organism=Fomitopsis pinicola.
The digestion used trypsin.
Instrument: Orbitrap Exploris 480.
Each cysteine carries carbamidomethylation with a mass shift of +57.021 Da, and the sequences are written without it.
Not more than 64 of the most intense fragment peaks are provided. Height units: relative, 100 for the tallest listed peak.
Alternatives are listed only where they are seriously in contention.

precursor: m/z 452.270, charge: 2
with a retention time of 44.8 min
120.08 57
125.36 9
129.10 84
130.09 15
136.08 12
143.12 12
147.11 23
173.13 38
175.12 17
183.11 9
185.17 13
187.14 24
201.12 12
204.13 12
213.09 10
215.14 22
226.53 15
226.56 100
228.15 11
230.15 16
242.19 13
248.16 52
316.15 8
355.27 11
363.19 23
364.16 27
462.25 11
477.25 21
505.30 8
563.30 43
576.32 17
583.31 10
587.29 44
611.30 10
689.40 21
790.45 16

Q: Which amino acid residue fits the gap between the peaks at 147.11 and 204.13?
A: Gap of 57.02 observed, consistent with residue mass 57.02 for glycine (G).

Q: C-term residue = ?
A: K = lysine.

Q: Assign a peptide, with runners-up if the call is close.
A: LTIVICGK, very high

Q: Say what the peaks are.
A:
- 129.10: y1-H2O
- 364.16: y3
- 187.14: a2
- 147.11: y1
- 215.14: b2
- 477.25: y4
- 689.40: y6
- 576.32: y5
- 790.45: y7
- 130.09: y1-NH3
- 204.13: y2
Probable co-eluting peptide: LKLPDEVTVDTK [z=3] - b2 242.19, y2 248.16, b3 355.27, y3 363.19, y4 462.25, y5 563.30